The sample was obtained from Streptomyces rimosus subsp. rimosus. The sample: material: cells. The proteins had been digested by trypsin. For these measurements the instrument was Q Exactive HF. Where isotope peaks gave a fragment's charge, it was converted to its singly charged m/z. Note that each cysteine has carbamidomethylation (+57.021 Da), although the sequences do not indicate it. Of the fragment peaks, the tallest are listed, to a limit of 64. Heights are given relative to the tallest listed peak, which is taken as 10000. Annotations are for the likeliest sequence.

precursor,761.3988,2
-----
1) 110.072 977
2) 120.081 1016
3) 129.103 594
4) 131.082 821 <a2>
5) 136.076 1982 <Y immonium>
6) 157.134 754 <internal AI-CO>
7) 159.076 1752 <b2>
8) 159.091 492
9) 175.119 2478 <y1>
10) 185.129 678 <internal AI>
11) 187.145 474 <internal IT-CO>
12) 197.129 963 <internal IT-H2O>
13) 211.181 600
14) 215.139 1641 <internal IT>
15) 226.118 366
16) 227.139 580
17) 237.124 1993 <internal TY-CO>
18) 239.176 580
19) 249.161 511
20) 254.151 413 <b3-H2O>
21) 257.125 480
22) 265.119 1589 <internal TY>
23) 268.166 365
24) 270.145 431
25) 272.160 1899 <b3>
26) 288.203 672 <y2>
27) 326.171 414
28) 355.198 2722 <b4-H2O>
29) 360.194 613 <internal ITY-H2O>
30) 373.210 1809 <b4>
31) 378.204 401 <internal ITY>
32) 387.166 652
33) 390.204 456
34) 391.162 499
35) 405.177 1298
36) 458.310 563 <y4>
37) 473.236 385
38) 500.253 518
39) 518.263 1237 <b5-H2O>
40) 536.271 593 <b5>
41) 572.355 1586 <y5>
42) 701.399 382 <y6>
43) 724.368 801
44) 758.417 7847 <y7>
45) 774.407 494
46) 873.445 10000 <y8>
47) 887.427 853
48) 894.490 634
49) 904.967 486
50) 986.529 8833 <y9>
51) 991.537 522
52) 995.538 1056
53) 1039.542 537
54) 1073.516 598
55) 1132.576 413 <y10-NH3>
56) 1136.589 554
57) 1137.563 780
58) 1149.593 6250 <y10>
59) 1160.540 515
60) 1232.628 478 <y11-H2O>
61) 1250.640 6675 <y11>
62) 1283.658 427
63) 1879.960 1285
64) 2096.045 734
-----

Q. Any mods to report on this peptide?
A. No, none.

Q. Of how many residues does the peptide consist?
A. Its length is 14 residues.

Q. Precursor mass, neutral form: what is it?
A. 1520.783 Da, where the mass equals 2 times (m/z − 1.00728).

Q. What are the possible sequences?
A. SAITYLDGENGILR
Match confidence: 0.99
Alternative assignments: nothing close

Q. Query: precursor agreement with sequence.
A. Theoretical m/z = 761.3990, thus error = -0.3 ppm.

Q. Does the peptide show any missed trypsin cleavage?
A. Zero.

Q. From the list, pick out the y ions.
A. y1, y2, y4, y5, y6, y7, y8, y9, y10 and y11.